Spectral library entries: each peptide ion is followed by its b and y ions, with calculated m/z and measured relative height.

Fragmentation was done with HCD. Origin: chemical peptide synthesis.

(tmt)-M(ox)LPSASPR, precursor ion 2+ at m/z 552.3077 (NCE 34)
1. peak 175.119 47 y1
2. peak 272.172 38 y2
3. peak 359.204 8 y3
4. peak 364.208 8 y7(2+)
5. peak 377.206 57 b1
6. peak 430.241 13 y4
7. peak 490.290 43 b2
8. peak 517.273 5 y5
9. peak 614.326 100 y6
10. peak 674.374 5 b4
11. peak 727.410 40 y7
12. peak 745.412 17 b5
13. peak 832.444 33 b6

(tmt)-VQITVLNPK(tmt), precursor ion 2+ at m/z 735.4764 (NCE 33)
1. peak 329.239 40 b1
2. peak 376.276 14 y1
3. peak 457.297 42 b2
4. peak 473.328 100 y2
5. peak 570.381 24 b3
6. peak 587.371 29 y3
7. peak 671.429 28 b4
8. peak 700.456 27 y4
9. peak 770.497 33 b5
10. peak 799.524 14 y5
11. peak 883.581 35 b6
12. peak 900.572 28 y6
13. peak 997.624 39 b7
14. peak 1013.656 11 y7
15. peak 1141.714 15 y8

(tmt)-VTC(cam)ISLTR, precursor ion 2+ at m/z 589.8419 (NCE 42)
1. peak 175.119 100 y1
2. peak 276.167 14 y2
3. peak 329.239 42 b1
4. peak 389.251 7 y3
5. peak 430.286 24 b2
6. peak 476.283 12 y4
7. peak 589.367 10 y5
8. peak 703.401 23 b4
9. peak 749.397 8 y6
10. peak 790.433 35 b5
11. peak 850.445 25 y7
12. peak 903.517 5 b6

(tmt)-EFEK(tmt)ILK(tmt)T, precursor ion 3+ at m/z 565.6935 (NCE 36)
1. peak 359.213 47 b1
2. peak 477.323 50 y2
3. peak 496.794 44 b4(2+)
4. peak 506.281 22 b2
5. peak 530.878 50 y5(2+)
6. peak 553.337 59 b5(2+)
7. peak 590.407 59 y3
8. peak 595.400 22 y6(2+)
9. peak 609.879 62 b6(2+)
10. peak 635.324 44 b3
11. peak 668.934 100 y7(2+)
12. peak 703.492 34 y4
13. peak 992.582 6 b4
14. peak 1105.666 9 b5
15. peak 1218.750 6 b6